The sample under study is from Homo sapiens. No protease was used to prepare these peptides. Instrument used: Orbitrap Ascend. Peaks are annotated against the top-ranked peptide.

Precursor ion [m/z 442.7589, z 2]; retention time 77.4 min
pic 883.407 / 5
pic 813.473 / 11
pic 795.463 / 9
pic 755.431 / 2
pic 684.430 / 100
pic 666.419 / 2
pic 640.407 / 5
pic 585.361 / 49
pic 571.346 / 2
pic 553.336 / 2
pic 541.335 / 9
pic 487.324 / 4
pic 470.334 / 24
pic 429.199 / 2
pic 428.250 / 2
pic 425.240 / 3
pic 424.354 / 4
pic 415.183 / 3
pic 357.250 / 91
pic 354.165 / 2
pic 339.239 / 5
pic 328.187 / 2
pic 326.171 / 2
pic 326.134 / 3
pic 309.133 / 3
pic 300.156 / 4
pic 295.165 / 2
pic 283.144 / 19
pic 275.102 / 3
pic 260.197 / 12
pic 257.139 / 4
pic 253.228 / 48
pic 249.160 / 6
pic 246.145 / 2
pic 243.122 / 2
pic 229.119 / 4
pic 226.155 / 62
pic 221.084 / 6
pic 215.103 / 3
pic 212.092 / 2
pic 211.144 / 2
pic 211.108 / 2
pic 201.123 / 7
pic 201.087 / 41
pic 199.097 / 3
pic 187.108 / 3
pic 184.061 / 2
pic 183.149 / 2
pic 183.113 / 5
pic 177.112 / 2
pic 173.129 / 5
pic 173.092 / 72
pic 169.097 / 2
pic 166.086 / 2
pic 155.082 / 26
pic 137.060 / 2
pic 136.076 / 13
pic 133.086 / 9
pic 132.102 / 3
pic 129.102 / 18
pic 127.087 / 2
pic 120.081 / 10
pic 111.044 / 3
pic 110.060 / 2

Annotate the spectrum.
132.102: y1, 260.197: y2, 357.250: y3, 470.334: y4, 585.361: y5, 684.430: y6, 813.473: y7, 201.087: b2, 300.156: b3, 415.183: b4, 339.239: y3-H2O, 666.419: y6-H2O, 795.463: y7-H2O, 173.092: a2, 183.149: int(LP-CO), 187.108: int(VD-CO), 201.123: int(EV-CO), 211.108: int(EV-H2O), 211.144: int(LP), 215.103: int(VD), 226.155: int(PK), 229.119: int(EV), 326.171: int(DLP), 328.187: int(VDL), 425.240: int(VDLP)

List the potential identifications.
- AEVDLPKL 99%

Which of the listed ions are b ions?
b2, b3 and b4.

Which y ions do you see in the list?
y1, y2, y3, y4, y5, y6 and y7.

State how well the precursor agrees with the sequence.
The mass error is +2.0 ppm, as the calculated m/z is 442.7580.